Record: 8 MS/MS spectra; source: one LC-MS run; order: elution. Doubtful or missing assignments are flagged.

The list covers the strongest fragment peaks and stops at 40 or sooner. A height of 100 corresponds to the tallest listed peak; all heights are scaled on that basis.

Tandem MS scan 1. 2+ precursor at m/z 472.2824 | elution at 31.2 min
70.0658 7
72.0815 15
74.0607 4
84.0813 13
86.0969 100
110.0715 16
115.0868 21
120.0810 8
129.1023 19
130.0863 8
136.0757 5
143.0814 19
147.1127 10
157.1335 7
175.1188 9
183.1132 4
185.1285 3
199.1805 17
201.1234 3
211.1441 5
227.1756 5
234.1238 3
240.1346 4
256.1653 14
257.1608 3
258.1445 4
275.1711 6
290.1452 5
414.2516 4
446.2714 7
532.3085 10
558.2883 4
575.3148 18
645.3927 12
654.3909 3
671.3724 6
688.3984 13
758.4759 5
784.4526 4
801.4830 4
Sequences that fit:
* AALIEK[Carbamyl]QK (90%)
Formula: C41H74N12O13
Share of listed intensity explained: 72%
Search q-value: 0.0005
Order not shown by the fragments: none
Peaks accounted for:
70.0658 7 ?
72.0815 15 ?
74.0607 4 ?
84.0813 13 imm K-NH3
86.0969 100 imm L/I
110.0715 16 ?
115.0868 21 a2
120.0810 8 ?
129.1023 19 y1-H2O
130.0863 8 y1-NH3
136.0757 5 ?
143.0814 19 b2
147.1127 10 y1
157.1335 7 internal-AL-CO
175.1188 9 ?
183.1132 4 ?
185.1285 3 internal-AL
199.1805 17 internal-LI-CO
201.1234 3 ?
211.1441 5 ?
227.1756 5 internal-LI
234.1238 3 ?
240.1346 4 ?
256.1653 14 b3
257.1608 3 y2-H2O
258.1445 4 y2-NH3
275.1711 6 y2
290.1452 5 ?
414.2516 4 ?
446.2714 7 y3
532.3085 10 ?
558.2883 4 y4-NH3
575.3148 18 y4
645.3927 12 ?
654.3909 3 ?
671.3724 6 y5-NH3
688.3984 13 y5
758.4759 5 ?
784.4526 4 y6-NH3
801.4830 4 y6

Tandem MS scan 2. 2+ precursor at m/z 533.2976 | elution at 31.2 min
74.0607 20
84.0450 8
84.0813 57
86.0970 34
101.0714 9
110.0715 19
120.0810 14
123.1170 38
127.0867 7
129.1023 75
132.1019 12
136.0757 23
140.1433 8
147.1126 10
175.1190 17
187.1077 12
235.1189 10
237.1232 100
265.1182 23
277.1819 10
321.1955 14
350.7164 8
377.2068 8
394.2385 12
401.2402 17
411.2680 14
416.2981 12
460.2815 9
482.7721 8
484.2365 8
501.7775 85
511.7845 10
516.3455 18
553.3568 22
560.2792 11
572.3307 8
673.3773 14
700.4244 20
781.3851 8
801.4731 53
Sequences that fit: unassigned

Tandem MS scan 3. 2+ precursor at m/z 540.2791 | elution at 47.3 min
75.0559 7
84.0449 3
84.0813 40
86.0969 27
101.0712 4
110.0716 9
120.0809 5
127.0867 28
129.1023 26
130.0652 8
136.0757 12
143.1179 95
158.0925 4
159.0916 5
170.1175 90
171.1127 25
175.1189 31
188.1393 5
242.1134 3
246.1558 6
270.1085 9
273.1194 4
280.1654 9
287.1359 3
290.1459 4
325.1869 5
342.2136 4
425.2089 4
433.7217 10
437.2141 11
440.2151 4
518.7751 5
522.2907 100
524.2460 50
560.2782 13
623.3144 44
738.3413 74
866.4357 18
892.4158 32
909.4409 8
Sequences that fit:
* GIK[Carbamyl]DVSFDR (85%)
Formula: C46H74N14O16
Share of listed intensity explained: 51%
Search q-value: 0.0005
Order not shown by the fragments: G1-I2
Peaks accounted for:
75.0559 7 ?
84.0449 3 ?
84.0813 40 ?
86.0969 27 imm L/I
101.0712 4 ?
110.0716 9 ?
120.0809 5 imm F
127.0867 28 ?
129.1023 26 ?
130.0652 8 ?
136.0757 12 ?
143.1179 95 a2
158.0925 4 y1-NH3
159.0916 5 ?
170.1175 90 ?
171.1127 25 b2
175.1189 31 y1
188.1393 5 ?
242.1134 3 ?
246.1558 6 ?
270.1085 9 ?
273.1194 4 y2-NH3
280.1654 9 ?
287.1359 3 internal-K[Carbamyl]D
290.1459 4 y2
325.1869 5 b3-NH3
342.2136 4 b3
425.2089 4 ?
433.7217 10 ?
437.2141 11 y3
440.2151 4 b4-NH3
518.7751 5 ?
522.2907 100 ?
524.2460 50 y4
560.2782 13 ?
623.3144 44 y5
738.3413 74 y6
866.4357 18 ?
892.4158 32 y7-NH3
909.4409 8 y7

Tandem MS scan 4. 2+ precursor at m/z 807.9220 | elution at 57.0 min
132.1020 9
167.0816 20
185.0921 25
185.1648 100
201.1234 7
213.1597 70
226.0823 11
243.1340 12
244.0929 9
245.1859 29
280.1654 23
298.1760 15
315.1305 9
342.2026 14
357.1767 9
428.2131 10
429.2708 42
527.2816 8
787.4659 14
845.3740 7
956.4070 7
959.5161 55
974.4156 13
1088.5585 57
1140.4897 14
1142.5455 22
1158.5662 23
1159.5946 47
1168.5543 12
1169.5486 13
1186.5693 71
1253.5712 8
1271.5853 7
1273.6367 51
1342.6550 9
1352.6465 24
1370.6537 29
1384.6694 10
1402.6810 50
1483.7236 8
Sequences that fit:
* VLENAEGDRTTPSII (99%)
Formula: C68H115N19O26
Share of listed intensity explained: 89%
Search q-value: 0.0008
Order not shown by the fragments: V1-L2, G7-D8, R9-T11, P12-S13
Peaks accounted for:
132.1020 9 y1
167.0816 20 internal-PS-H2O
185.0921 25 internal-PS
185.1648 100 a2
201.1234 7 internal-SI
213.1597 70 b2
226.0823 11 internal-EN-H2O
243.1340 12 internal-LE
244.0929 9 internal-EN
245.1859 29 y2
280.1654 23 internal-PSI-H2O
298.1760 15 internal-PSI
315.1305 9 internal-ENA
342.2026 14 b3
357.1767 9 internal-LEN
428.2131 10 internal-LENA
429.2708 42 y4
527.2816 8 b5
787.4659 14 y7
845.3740 7 ?
956.4070 7 ?
959.5161 55 y9
974.4156 13 ?
1088.5585 57 y10
1140.4897 14 ?
1142.5455 22 ?
1158.5662 23 ?
1159.5946 47 y11
1168.5543 12 b11-H2O
1169.5486 13 b11-NH3
1186.5693 71 b11
1253.5712 8 ?
1271.5853 7 ?
1273.6367 51 y12
1342.6550 9 a13
1352.6465 24 b13-H2O
1370.6537 29 b13
1384.6694 10 y13-H2O
1402.6810 50 y13
1483.7236 8 ?

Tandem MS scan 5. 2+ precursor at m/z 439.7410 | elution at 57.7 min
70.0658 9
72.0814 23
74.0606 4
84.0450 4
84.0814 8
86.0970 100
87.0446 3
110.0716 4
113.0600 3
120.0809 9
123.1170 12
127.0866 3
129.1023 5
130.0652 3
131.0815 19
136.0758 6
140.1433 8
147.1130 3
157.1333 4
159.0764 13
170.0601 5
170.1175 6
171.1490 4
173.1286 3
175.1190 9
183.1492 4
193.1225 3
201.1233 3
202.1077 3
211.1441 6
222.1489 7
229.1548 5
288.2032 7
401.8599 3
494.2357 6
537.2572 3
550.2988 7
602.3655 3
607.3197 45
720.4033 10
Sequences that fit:
* SAIGFDRL (95%)
Formula: C39H63N11O12
Share of listed intensity explained: 54%
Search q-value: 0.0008
Order not shown by the fragments: S1-A2, F5-D6, R7-L8
Peaks accounted for:
70.0658 9 ?
72.0814 23 ?
74.0606 4 ?
84.0450 4 ?
84.0814 8 ?
86.0970 100 imm L/I
87.0446 3 ?
110.0716 4 ?
113.0600 3 ?
120.0809 9 imm F
123.1170 12 ?
127.0866 3 ?
129.1023 5 ?
130.0652 3 ?
131.0815 19 a2
136.0758 6 ?
140.1433 8 ?
147.1130 3 ?
157.1333 4 ?
159.0764 13 b2
170.0601 5 ?
170.1175 6 ?
171.1490 4 ?
173.1286 3 ?
175.1190 9 ?
183.1492 4 ?
193.1225 3 ?
201.1233 3 ?
202.1077 3 ?
211.1441 6 ?
222.1489 7 ?
229.1548 5 ?
288.2032 7 y2
401.8599 3 ?
494.2357 6 ?
537.2572 3 ?
550.2988 7 y4
602.3655 3 ?
607.3197 45 y5
720.4033 10 y6

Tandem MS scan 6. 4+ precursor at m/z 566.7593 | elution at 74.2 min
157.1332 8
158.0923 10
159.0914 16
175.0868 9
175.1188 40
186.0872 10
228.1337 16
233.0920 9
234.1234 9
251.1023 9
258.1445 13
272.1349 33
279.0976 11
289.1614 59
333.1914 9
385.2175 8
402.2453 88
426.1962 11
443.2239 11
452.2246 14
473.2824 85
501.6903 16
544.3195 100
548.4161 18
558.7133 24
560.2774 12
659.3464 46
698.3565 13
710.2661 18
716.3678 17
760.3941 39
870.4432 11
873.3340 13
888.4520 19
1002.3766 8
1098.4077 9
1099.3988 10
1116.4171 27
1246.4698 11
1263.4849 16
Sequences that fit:
* SGLNAENYENFIQTDAAINR, carrying an aluminium ion in place of three protons (+23.958 Da) at an undetermined site (90%)
Peaks accounted for:
157.1332 8 ?
158.0923 10 y1-NH3
159.0914 16 ?
175.0868 9 ?
175.1188 40 y1
186.0872 10 internal-NA
228.1337 16 internal-LN
233.0920 9 ?
234.1234 9 ?
251.1023 9 ?
258.1445 13 b3
272.1349 33 y2-NH3
279.0976 11 ?
289.1614 59 y2
333.1914 9 ?
385.2175 8 y3-NH3
402.2453 88 y3
426.1962 11 b5-NH3
443.2239 11 b5
452.2246 14 ?
473.2824 85 y4
501.6903 16 ?
544.3195 100 y5
548.4161 18 ?
558.7133 24 ?
560.2774 12 ?
659.3464 46 y6
698.3565 13 ?
710.2661 18 b7
716.3678 17 ?
760.3941 39 y7
870.4432 11 y8-H2O
873.3340 13 b8
888.4520 19 y8
1002.3766 8 b9
1098.4077 9 b10-H2O
1099.3988 10 b10-NH3
1116.4171 27 b10
1246.4698 11 ?
1263.4849 16 b11

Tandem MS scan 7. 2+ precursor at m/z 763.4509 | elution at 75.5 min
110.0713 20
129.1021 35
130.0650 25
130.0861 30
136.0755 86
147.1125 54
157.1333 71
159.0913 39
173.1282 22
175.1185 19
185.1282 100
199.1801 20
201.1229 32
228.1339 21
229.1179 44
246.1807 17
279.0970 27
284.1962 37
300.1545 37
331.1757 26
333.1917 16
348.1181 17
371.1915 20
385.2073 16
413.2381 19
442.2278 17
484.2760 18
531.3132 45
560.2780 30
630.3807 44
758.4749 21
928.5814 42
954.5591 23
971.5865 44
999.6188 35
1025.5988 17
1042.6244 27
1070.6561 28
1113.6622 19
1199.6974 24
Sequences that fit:
* AIVEAAGLK[Carbamyl]VGDIVK (85%)
Formula: C68H120N18O21
Share of listed intensity explained: 58%
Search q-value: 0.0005
Order not shown by the fragments: A1-I2, G7-K9, G11-I13
Peaks accounted for:
110.0713 20 ?
129.1021 35 y1-H2O
130.0650 25 ?
130.0861 30 y1-NH3
136.0755 86 ?
147.1125 54 y1
157.1333 71 a2
159.0913 39 ?
173.1282 22 ?
175.1185 19 ?
185.1282 100 b2
199.1801 20 ?
201.1229 32 internal-VE-CO
228.1339 21 ?
229.1179 44 internal-VE
246.1807 17 y2
279.0970 27 ?
284.1962 37 b3
300.1545 37 internal-VEA
331.1757 26 ?
333.1917 16 ?
348.1181 17 ?
371.1915 20 internal-VEAA
385.2073 16 internal-VGDI
413.2381 19 b4
442.2278 17 ?
484.2760 18 b5
531.3132 45 y5
560.2780 30 ?
630.3807 44 y6
758.4749 21 ?
928.5814 42 ?
954.5591 23 y9-NH3
971.5865 44 y9
999.6188 35 ?
1025.5988 17 y10-NH3
1042.6244 27 y10
1070.6561 28 ?
1113.6622 19 y11
1199.6974 24 ?

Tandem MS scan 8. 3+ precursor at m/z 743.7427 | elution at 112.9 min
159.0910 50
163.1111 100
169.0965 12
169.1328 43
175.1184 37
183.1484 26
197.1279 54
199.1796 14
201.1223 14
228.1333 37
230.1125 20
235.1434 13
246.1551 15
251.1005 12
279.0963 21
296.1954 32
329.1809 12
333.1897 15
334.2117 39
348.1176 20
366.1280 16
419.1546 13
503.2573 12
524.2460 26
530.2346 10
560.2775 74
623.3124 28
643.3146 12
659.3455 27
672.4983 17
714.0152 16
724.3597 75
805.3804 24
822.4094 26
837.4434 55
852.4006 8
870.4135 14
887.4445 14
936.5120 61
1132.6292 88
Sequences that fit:
* TDSIEK[Carbamyl]GLPIPVVITVYADR (35%)
Peaks accounted for:
159.0910 50 ?
163.1111 100 ?
169.0965 12 ?
169.1328 43 ?
175.1184 37 y1
183.1484 26 ?
197.1279 54 ?
199.1796 14 ?
201.1223 14 ?
228.1333 37 ?
230.1125 20 ?
235.1434 13 ?
246.1551 15 ?
251.1005 12 ?
279.0963 21 ?
296.1954 32 internal-PVV
329.1809 12 ?
333.1897 15 ?
334.2117 39 ?
348.1176 20 ?
366.1280 16 ?
419.1546 13 ?
503.2573 12 ?
524.2460 26 y4
530.2346 10 ?
560.2775 74 ?
623.3124 28 y5
643.3146 12 ?
659.3455 27 ?
672.4983 17 ?
714.0152 16 ?
724.3597 75 y6
805.3804 24 ?
822.4094 26 ?
837.4434 55 y7
852.4006 8 ?
870.4135 14 b8-NH3
887.4445 14 b8
936.5120 61 y8
1132.6292 88 y10

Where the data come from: Proteolysis: trypsin. The instrument in this experiment was Q Exactive HF; ions were fragmented by HCD.